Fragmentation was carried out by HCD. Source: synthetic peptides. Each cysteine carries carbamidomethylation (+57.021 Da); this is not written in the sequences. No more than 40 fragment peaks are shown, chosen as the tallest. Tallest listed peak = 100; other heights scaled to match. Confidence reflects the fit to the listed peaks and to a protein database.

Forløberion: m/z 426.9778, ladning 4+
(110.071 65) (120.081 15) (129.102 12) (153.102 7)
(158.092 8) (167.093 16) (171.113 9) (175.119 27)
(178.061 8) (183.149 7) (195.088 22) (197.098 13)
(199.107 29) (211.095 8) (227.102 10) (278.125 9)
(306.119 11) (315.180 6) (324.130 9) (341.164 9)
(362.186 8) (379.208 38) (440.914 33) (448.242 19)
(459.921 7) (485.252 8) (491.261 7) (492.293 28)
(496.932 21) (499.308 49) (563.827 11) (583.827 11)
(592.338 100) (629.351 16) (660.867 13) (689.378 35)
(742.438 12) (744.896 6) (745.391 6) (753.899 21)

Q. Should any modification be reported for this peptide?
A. No reportable modification.

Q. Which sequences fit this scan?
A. TPEGHGEVRLHLGFR [99%]

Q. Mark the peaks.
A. 110.071 [imm(H)] | 120.081 [imm(F)] | 158.092 [y1-NH3] | 167.093 [int. GH-CO] | 171.113 [a2] | 175.119 [y1] | 195.088 [int. GH] | 199.107 [b2] | 227.102 [int. PE] | 306.119 [int. EGH-H2O] | 315.180 [y5++] | 324.130 [int. EGH] | 362.186 [y3-NH3] | 379.208 [y3] | 440.914 [y11+++] | 459.921 [y12+++] | 492.293 [y4] | 499.308 [y8++] | 563.827 [y9++] | 583.827 [y10-NH3++] | 592.338 [y10++] | 629.351 [y5] | 660.867 [y11++] | 689.378 [y12++] | 742.438 [y6] | 744.896 [y13-H2O++] | 745.391 [y13-NH3++] | 753.899 [y13++]

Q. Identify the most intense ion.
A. Identity of m/z 592.338: y10++ - the last 10 residues (GEVRLHLGFR), charge 2+.